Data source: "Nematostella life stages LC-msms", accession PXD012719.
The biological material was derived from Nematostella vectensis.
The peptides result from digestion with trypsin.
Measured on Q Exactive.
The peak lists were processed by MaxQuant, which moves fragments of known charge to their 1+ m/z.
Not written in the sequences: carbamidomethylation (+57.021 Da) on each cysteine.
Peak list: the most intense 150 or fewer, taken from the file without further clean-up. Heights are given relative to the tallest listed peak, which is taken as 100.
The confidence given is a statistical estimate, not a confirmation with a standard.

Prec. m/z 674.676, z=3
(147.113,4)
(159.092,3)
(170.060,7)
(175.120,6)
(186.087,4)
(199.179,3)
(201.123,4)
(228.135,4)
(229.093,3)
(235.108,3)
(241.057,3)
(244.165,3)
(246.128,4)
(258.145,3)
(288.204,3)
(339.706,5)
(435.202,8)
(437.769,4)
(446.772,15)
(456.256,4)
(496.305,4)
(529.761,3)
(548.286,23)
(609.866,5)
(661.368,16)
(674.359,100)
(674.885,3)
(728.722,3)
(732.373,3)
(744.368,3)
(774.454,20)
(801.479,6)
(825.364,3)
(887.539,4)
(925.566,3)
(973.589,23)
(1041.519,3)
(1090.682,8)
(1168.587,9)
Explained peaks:
- y1, 147.11
- y3, 435.20
- y4, 548.29
- y5, 661.37
- y6, 774.45
- y7, 887.54
- b2, 229.09
- b4, 456.26
- b6, 732.37
- y2-17, 258.15
Proposed sequence: [Carbamyl]-GQKVEFQDCLLLLCQK, strong
Mods: carbamylation on the N-terminus | Matched intensity: 26% | Backbone bonds with an ion: 9 of 15 | Species: Nematostella vectensis | Stretches of unproven order: G1-Q2, K3-V4, E5-F6, Q7-C9, C14-Q15